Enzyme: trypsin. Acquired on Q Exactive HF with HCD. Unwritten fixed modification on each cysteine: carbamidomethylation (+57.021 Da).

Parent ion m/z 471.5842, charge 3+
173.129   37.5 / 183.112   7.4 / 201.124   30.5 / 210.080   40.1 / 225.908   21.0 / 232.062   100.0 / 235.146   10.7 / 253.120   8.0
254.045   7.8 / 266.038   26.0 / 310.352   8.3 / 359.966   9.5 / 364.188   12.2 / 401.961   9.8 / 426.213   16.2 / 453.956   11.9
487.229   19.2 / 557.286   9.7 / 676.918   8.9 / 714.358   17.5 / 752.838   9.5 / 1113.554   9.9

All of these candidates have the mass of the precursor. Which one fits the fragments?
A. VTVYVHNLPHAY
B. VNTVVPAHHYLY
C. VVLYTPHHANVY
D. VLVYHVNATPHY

A, namely VTVYVHNLPHAY. Matched b and y fragment ions: 7 for A, 0 for B, 0 for C and 0 for D.

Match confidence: firm
Marked peaks: 173.129 a2; 183.112 b2-H2O; 201.124 b2; 253.120 y2; 364.188 int. TVY; 426.213 y7 2+; 487.229 y4; 557.286 y9 2+; 714.358 y6; 1113.554 y9